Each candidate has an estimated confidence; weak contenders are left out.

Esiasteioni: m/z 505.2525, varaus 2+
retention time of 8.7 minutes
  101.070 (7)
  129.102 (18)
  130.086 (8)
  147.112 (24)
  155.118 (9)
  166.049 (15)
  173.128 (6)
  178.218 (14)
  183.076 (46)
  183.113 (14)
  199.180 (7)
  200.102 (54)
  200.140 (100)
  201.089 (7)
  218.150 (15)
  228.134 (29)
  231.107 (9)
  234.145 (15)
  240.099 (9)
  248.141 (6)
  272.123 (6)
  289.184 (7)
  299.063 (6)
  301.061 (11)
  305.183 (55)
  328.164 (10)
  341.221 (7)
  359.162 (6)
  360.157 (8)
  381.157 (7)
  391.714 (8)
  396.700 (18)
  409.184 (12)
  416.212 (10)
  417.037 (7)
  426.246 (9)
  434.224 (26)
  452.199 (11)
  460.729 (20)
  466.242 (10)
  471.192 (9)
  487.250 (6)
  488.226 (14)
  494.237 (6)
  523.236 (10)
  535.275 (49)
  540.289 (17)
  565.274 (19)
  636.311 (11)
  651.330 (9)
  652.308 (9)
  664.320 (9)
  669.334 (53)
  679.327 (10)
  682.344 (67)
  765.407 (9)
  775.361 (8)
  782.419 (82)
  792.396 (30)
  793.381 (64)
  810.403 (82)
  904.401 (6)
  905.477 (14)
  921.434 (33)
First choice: AQQFTESAK
Reliability: 99%
Also possible: none in contention
Modifications: none; Chemical formula: C43H68N12O16; Calculated monoisotopic mass: 1008.4876 Da; Share of listed intensity explained: 58%; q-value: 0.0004; Protein match: Uncharacterized protein (I4F81_001209, A0ACC3BL05); Protein positions: 72-80
Peak identities: 147.112 [y1]; 218.150 [y2]; 305.183 [y3]; 434.224 [y4]; 535.275 [y5]; 682.344 [y6]; 810.403 [y7]; 200.102 [b2]; 328.164 [b3]; 129.102 [y1-H2O]; 130.086 [y1-NH3]; 200.140 [y2-H2O]; 416.212 [y4-H2O]; 664.320 [y6-H2O]; 792.396 [y7-H2O]; 793.381 [y7-NH3]; 396.700 [y7-H2O++]; 921.434 [y8-NH3]; 460.729 [y8-H2O++]; 183.076 [b2-NH3]; 101.070 [Q immonium]
Probable co-eluting peptide: NLIENHAAK (2+), giving 228.134 [b2]; 341.221 [b3]; 426.246 [y4]; 540.289 [y5]; 669.334 [y6]; 782.419 [y7]

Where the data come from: organism=Pyropia haitanensis. Sample conditions: material: thalli; treatment: desiccation to 5% relative water content. The protein sample was treated with trypsin for digestion. The spectra come from Orbitrap Fusion Lumos, and fragmentation was by HCD.